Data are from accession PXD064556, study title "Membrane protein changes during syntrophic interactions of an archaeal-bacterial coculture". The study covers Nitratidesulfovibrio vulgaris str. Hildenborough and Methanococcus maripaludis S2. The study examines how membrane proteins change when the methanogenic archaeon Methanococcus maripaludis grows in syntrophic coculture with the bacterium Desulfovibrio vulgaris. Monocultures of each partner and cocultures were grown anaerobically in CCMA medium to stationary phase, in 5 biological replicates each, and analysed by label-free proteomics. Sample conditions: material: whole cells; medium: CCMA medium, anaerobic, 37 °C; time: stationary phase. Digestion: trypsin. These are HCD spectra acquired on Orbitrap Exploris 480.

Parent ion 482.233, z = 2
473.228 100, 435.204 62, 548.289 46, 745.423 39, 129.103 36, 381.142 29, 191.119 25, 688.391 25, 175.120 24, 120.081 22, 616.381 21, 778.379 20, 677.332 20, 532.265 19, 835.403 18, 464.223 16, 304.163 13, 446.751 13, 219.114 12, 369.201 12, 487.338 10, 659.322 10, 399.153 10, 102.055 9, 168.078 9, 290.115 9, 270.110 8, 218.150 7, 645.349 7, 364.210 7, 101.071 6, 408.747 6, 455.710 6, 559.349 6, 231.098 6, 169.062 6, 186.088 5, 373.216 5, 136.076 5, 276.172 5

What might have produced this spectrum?
QGTEIMER
Match confidence: near certain

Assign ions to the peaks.
y(1) (175.120); y(2) (304.163); y(3) (435.204); y(4) (548.289); y(5) (677.332); y(6) (778.379); y(7) (835.403); b(2) (186.088); y(5)-H2O (659.322); b(2)-H2O (168.078); b(2)-NH3 (169.062); b(3)-NH3 (270.110); b(4)-NH3 (399.153); a(1) (101.071); precursor-H2O^2 (473.228); int TE (231.098); imm E (102.055)

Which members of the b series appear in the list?
b2.